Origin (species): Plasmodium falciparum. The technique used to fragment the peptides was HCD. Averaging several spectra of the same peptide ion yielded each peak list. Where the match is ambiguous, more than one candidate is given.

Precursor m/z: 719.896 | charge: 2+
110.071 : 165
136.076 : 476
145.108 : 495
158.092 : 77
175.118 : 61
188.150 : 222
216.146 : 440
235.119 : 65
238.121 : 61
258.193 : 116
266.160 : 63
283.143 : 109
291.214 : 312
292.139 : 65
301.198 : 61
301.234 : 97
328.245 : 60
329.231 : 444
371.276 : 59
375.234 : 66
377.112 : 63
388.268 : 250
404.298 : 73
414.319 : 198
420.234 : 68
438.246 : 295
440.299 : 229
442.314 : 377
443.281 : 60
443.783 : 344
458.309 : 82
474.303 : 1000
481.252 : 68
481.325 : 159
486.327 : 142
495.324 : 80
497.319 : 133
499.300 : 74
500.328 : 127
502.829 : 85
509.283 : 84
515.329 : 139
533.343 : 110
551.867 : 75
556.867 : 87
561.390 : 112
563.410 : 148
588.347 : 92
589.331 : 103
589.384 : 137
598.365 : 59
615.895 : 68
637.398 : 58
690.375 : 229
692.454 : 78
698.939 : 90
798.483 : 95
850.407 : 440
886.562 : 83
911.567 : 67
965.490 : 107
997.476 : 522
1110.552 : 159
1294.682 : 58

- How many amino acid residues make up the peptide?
  Residues: 11.

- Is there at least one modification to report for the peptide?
  Yes, this peptide carries an iTRAQ 4-plex tag on the N-terminus and carbamidomethylation on C5.

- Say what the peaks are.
  175.118: y1
375.234: y3
474.303: y4
589.331: y5
690.375: y6
850.407: y7
997.476: y8
1110.552: y9
216.146: b1
329.231: b2
442.314: b3
589.384: b4
965.490: b7
158.092: y1-NH3
188.150: a1
301.234: a2
414.319: a3
561.390: a4
377.112: internal-C[Carbamidomethyl]TD
145.108: tag ion

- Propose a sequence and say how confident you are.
  [iTRAQ4plex]-AILFC[Carbamidomethyl]TDVLSR 0.99